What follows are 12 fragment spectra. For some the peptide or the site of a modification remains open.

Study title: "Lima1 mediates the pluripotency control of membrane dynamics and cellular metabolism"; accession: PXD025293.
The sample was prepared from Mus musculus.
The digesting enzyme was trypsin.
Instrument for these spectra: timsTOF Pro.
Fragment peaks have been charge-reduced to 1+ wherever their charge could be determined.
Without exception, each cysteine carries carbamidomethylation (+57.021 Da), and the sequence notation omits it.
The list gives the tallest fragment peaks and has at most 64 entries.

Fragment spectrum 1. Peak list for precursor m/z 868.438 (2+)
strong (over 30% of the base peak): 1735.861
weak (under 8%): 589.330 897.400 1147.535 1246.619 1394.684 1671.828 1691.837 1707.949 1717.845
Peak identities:
* 897.400 = y8
* 1147.535 = y10 +HL
* 1246.619 = y11 +V
* 589.330 = b6
* 1735.861 = parent
Candidates, best first:
1) AGTLFVHLCSESSTVK: 60%
2) another sequence or form: 40%

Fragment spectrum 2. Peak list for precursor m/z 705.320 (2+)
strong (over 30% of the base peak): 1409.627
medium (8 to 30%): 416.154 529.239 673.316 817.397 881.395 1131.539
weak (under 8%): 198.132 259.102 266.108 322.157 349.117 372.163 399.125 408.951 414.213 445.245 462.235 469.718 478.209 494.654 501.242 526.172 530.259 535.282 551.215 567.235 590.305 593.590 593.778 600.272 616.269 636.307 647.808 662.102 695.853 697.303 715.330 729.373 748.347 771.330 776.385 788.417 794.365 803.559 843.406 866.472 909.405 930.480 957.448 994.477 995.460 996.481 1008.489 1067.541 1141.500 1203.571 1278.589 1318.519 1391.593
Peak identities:
* 322.157 = y2 +M[Oxidation]R
* 567.235 = y4 +NM
* 794.365 = y6 +VQ
* 881.395 = y7 +S
* 994.477 = y8 +I
* 1131.539 = y9 +H
* 647.808 = y10^2+ +Y
* 416.154 = b3 +DYH
* 529.239 = b4 +I
* 616.269 = b5 +S
* 715.330 = b6 +V
* 843.406 = b7 +Q
* 957.448 = b8 +N
* 817.397 = y7-64
* 930.480 = y8-64
* 1067.541 = y9-64
* 501.242 = a4
* 673.316 = parent-64^2+
* 1409.627 = parent
* 414.213 = internal YHI
Candidates, best first:
1) DYHISVQNMM[Oxidation]R: 80%
2) DYHISVQNM[Oxidation]MR: 20%
Positional isomers that this scan does not fully resolve.

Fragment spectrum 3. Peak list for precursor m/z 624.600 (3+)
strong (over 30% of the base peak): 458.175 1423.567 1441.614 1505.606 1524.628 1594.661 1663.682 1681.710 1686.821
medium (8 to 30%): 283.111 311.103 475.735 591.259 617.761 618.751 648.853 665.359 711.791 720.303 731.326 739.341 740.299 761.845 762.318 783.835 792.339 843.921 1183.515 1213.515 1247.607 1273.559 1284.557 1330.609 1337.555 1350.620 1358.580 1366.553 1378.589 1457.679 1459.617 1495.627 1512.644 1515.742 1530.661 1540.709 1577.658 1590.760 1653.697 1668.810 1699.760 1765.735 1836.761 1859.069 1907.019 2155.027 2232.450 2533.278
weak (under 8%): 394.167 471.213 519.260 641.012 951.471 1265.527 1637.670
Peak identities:
* 311.103 = b2 +M[Oxidation]Y
* 458.175 = b3 +F
* 617.761 = b10^2+
* 711.791 = b12^2+ +MG
* 762.318 = b13^2+ +T
* 1594.661 = b14 +A
* 1358.580 = b12-64
* 1459.617 = b13-64
* 1505.606 = b13-18
* 1530.661 = b14-64
* 1663.682 = b15-18
* 283.111 = a2
Candidates, best first:
1) M[Oxidation]YFLTAHHCGMGTASTA: 75%
2) another sequence or form: 25%

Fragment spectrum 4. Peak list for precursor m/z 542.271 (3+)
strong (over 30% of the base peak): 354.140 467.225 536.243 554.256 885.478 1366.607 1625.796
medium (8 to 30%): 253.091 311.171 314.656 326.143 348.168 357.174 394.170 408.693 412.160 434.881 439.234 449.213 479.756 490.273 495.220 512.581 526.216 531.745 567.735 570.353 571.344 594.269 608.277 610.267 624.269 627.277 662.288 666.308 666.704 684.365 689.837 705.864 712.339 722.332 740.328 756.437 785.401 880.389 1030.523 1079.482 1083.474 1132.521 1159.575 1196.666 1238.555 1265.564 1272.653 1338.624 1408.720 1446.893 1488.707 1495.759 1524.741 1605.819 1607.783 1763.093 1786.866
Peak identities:
* 570.353 = y5
* 756.437 = y6 +W
* 885.478 = y7 +E
* 1408.720 = y11
* 354.140 = b3 +TDH
* 467.225 = b4 +L
* 554.256 = b5 +S
* 740.328 = b6 +W
* 449.213 = b4-18
* 536.243 = b5-18
* 722.332 = b6-18
* 1265.564 = b10-17
* 326.143 = a3
* 712.339 = a6
* 311.171 = internal NLT[Dehydrated]
Candidates, best first:
1) TDHLSWEWNLT[Dehydrated]IK: 80%
2) another sequence or form: 20%

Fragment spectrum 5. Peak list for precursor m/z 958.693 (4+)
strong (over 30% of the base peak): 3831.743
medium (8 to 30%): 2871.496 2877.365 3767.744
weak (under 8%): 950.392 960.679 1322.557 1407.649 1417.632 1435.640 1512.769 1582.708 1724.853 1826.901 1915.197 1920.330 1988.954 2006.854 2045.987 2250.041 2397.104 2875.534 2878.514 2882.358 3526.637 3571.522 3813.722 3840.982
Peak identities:
* 1512.769 = y12
* 1724.853 = y14 +PD
* 1988.954 = y16 +YT
* 2045.987 = y17 +G
* 2006.854 = b18
* 3831.743 = parent
Candidates, best first:
1) TGMPCHLHPTSSLFGM[Dioxidation]GYTPDYIVYHELVM[Oxidation]TTK: 20%
2) TGM[Dioxidation]PCHLHPTSSLFGMGYTPDYIVYHELVM[Oxidation]TTK: 15%
3) another sequence or form: 65%
Positional isomers that this scan does not fully resolve.

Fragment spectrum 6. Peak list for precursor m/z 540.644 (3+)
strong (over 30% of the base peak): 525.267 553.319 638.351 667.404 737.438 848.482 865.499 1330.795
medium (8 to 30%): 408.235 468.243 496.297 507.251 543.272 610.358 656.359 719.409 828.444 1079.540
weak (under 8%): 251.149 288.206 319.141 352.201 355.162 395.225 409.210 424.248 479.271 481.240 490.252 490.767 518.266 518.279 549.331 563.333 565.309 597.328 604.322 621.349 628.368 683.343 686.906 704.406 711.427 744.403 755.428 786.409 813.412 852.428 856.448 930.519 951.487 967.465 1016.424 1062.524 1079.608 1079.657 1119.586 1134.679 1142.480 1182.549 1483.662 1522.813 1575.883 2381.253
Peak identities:
* 496.297 = y4
* 553.319 = y5 +G
* 737.438 = y7 +AL
* 865.499 = y8 +Q
* 1134.679 = y11 +GLV
* 1330.795 = y13 +T[Dehydrated]I
* 543.272 = b6
* 656.359 = b7 +L
* 755.428 = b8 +V
* 408.235 = y3-17
* 479.271 = y4-17
* 355.162 = b4-18
* 468.243 = b5-18
* 525.267 = b6-18
* 638.351 = b7-18
* 628.368 = a7
* 251.149 = internal HL
Candidates, best first:
1) STTT[Dehydrated]IGLVQALGAHLR: 30%
2) ST[Dehydrated]TTIGLVQALGAHLR: 20%
3) STT[Dehydrated]TIGLVQALGAHLR: 20%
4) S[Dehydrated]TTTIGLVQALGAHLR: 15%
Positional isomers that this scan does not fully resolve.

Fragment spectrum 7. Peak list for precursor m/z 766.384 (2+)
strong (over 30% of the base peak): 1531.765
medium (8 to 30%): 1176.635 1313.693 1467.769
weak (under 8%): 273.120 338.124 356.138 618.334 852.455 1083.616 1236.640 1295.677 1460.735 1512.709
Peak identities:
* 852.455 = y7
* 1176.635 = y10 +PQV
* 1313.693 = y11 +H
* 1460.735 = y12 +M[Oxidation]
* 356.138 = b3 +AM[Oxidation]H
* 1295.677 = y11-18
* 338.124 = b3-18
* 1531.765 = parent
Candidates, best first:
1) AM[Oxidation]HPQVNIYSVTR: 90%
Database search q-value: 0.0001; Order taken from the database: P4-V6, N7-R13

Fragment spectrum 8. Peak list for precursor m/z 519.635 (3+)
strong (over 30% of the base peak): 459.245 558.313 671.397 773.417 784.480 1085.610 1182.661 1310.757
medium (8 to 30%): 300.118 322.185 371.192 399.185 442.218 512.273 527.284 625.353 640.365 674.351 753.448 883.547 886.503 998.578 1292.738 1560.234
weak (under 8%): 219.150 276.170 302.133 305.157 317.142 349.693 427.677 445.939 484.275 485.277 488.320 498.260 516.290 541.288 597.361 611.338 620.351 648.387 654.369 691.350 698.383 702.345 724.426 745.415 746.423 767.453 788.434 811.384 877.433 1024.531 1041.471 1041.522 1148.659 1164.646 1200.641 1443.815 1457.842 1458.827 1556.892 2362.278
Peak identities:
* 322.185 = y2 +FR
* 459.245 = y3 +H
* 558.313 = y4 +V
* 671.397 = y5 +L
* 784.480 = y6 +L
* 883.547 = y7 +V
* 998.578 = y8 +D
* 1085.610 = y9 +S
* 1182.661 = y10 +P
* 1310.757 = y11 +K
* 674.351 = b6
* 773.417 = b7 +V
* 886.503 = b8 +L
* 305.157 = y2-17
* 442.218 = y3-17
* 541.288 = y4-17
* 654.369 = y5-17
* 767.453 = y6-17
* 1164.646 = y10-18
* 1292.738 = y11-18
* 219.150 = a2
* 1556.892 = parent
* 276.170 = internal FK
* 300.118 = internal PSD
* 302.133 = internal SDV
* 399.185 = internal PSDV
* 512.273 = internal PSDVL
* 625.353 = internal PSDVLL
Candidates, best first:
1) VFKPSDVLLVHFR: 99%
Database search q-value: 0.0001; Order taken from the database: V1-F2, F12-R13

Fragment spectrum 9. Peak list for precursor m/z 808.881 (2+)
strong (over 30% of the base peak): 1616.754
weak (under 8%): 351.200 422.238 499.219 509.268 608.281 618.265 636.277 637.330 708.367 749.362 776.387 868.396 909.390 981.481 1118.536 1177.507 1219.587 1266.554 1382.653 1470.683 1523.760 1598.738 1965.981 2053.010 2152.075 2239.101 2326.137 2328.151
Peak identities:
* 351.200 = y3 +FGK
* 422.238 = y4 +A
* 509.268 = y5 +S
* 637.330 = y7 +GA
* 708.367 = y8 +A
* 868.396 = y9 +C
* 981.481 = y10 +I
* 1118.536 = y11 +H
* 1219.587 = y12 +T
* 1382.653 = y13 +Y
* 499.219 = b4
* 636.277 = b5 +H
* 749.362 = b6 +I
* 909.390 = b7 +C
* 1266.554 = b12
* 618.265 = b5-18
* 1177.507 = b11-18
* 608.281 = a5
* 1616.754 = parent
Candidates, best first:
1) FSYTHICAGASAFGK: 99%
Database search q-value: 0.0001; Order taken from the database: F1-S2, G9-A10, F13-K15

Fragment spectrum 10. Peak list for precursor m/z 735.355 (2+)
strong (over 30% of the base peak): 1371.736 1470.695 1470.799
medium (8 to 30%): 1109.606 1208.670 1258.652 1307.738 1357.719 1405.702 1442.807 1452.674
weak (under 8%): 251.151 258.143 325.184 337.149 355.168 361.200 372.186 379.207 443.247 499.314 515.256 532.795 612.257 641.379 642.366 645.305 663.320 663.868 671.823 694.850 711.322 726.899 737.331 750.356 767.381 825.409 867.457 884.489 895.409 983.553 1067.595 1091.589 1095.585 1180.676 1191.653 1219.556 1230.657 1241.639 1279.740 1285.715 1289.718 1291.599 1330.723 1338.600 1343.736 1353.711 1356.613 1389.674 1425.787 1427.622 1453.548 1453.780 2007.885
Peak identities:
* 372.186 = y3 +N[Ammonia-loss]QK
* 645.305 = y5 +SW
* 1219.556 = y9
* 1356.613 = y10 +H
* 251.151 = b2 +LH
* 379.207 = b3 +Q
* 825.409 = b6 +M[Oxidation]WL
* 258.143 = y2-17
* 355.168 = y3-17
* 1338.600 = y10-18
* 361.200 = b3-18
* 895.409 = b7-17
Candidates, best first:
1) LHQM[Oxidation]WLSWN[Ammonia-loss]QK: 20%
2) LHQM[Oxidation]WLSWNQ[Ammonia-loss]K: 15%
3) another sequence or form: 65%
Positional isomers that this scan does not fully resolve.

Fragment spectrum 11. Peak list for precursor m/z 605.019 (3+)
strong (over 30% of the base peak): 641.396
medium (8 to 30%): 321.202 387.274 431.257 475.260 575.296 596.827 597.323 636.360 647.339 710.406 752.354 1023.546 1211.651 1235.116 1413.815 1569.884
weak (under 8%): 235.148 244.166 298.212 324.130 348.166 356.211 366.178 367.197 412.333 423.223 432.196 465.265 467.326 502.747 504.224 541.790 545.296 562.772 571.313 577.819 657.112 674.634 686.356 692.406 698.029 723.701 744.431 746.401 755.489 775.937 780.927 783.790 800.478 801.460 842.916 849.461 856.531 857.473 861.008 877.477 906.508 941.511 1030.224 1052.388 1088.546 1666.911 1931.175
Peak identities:
* 431.257 = y4
* 641.396 = y6 +PI
* 321.202 = y6^2+
* 597.323 = b6
* 710.406 = b7 +L
* 857.473 = b8 +F
Candidates, best first:
1) PIAVSELFTTLPIVQGK: 90%
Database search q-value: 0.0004; Order taken from the database: P1-E6, T9-L11, P12-I13, V14-K17

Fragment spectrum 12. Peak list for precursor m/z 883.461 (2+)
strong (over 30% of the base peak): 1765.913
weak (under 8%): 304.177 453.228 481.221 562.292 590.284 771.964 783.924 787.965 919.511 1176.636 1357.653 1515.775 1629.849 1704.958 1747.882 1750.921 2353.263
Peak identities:
* 1176.636 = y10
* 1515.775 = y13 +AMH
* 453.228 = b4
* 590.284 = b5 +H
* 304.177 = b3-18
* 562.292 = b10-18^2+
* 1765.913 = parent
Candidates, best first:
1) HIAMHPQVNIYSVTR: 60%
2) another sequence or form: 40%